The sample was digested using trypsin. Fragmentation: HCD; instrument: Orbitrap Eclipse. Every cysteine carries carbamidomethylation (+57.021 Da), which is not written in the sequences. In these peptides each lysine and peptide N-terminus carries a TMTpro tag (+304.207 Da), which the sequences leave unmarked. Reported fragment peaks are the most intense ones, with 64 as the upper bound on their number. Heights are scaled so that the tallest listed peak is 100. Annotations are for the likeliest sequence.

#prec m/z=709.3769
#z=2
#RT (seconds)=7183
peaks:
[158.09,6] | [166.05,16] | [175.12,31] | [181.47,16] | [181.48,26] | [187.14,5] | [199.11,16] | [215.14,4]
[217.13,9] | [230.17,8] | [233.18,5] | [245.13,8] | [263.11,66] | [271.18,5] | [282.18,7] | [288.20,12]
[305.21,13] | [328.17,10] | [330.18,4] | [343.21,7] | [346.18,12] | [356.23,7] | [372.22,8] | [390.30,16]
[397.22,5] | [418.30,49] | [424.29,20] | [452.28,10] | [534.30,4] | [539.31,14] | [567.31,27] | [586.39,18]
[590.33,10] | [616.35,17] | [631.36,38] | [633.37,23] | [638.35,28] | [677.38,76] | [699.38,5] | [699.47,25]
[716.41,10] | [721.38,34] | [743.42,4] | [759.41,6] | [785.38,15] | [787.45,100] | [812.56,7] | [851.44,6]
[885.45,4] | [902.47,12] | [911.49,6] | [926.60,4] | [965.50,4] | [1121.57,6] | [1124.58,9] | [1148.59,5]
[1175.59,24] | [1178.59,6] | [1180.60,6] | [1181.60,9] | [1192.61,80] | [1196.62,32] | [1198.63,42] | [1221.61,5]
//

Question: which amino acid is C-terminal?
Arginine [R].

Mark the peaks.
158.09: y1-NH3; 175.12: y1; 271.18: y2-NH3; 288.20: y2; 305.21: whole tag; 372.22: y3-NH3; 424.29: a1; 452.28: b1; 539.31: a2; 567.31: b2; 616.35: y5-NH3; 633.37: y5; 638.35: b3; 677.38: p-CH4SO(2+); 716.41: y6-CH4SO; 721.38: b4-CH4SO; 785.38: b4; 787.45: y7-CH4SO; 851.44: y7; 902.47: y8-CH4SO; 965.50: b6-CH4SO

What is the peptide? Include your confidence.
FDAM[Oxidation]PFTLR
Match probability: 99%

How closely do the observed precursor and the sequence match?
m/z calculated: 709.3771. Resulting error: -0.3 ppm.

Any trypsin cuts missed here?
No.